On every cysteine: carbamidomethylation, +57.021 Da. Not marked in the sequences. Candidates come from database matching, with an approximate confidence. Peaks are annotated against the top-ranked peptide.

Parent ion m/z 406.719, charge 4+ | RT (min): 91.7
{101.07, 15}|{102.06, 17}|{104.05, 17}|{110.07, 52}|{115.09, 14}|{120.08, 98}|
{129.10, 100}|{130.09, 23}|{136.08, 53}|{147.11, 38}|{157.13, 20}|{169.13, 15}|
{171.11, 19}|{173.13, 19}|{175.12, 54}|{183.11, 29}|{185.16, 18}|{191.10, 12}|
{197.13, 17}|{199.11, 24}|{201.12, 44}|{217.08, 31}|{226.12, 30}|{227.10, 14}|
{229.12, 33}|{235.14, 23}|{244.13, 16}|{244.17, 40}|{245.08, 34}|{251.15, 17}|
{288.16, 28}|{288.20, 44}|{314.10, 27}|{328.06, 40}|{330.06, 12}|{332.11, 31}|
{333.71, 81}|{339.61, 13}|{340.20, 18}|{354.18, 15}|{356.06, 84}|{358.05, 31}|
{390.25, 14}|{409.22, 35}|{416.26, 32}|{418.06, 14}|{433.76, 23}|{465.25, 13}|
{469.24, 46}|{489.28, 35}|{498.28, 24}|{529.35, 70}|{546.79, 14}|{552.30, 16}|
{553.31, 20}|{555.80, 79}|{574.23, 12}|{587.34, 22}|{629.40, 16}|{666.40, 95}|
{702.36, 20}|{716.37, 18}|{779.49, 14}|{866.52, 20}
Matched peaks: y1 +R (175.12) | y2 +L (288.20) | y3 +Q (416.26) | y4 +L (529.35) | y5 +H (666.40) | y5^2+ (333.71) | y6 +I (779.49) | y6^2+ (390.25) | y7 +S (866.52) | y7^2+ (433.76) | y8^2+ +E (498.28) | y9^2+ +D (555.80) | y8-H2O^2+ (489.28) | y9-H2O^2+ (546.79) | b12-H2O^2+ (716.37) | int DES-H2O (314.10) | int DES (332.11) | Imm-Q (101.07) | Imm-E (102.06) | Imm-M (104.05) | Imm-H (110.07)
Proposed sequence: PM[Oxidation]RIDESIHLQLR [highly likely, 90%]
Monoisotopic mass: 1622.8563 Da | Bonds covered: 9 of 12 | Taxon: Homo sapiens | Measured neutral mass: 1622.847 Da

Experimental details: Species of origin: Homo sapiens. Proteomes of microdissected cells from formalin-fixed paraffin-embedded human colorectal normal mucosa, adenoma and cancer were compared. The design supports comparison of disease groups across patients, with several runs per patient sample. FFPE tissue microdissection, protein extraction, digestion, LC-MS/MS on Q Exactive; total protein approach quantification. The experiment used HCD for fragmentation.